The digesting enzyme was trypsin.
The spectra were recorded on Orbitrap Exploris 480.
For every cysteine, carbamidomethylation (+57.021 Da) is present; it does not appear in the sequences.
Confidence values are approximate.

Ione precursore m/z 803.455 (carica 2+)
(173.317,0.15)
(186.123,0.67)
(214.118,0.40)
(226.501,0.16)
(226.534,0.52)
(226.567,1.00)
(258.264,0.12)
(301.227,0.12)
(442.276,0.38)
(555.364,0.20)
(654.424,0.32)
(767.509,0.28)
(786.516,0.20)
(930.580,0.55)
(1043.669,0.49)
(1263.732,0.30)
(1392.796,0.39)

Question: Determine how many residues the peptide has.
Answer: The peptide has 14 residues.

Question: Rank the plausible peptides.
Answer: NVEGYIYIVLPVRA (confident, 99%)

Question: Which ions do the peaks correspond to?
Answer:
186.123	a2
930.580	y8
1043.669	y9
214.118	b2
1392.796	y12
442.276	y4
654.424	y6
1263.732	y11
767.509	y7
555.364	y5

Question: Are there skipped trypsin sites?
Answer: Missed cleavages: 1; C-terminal to R13.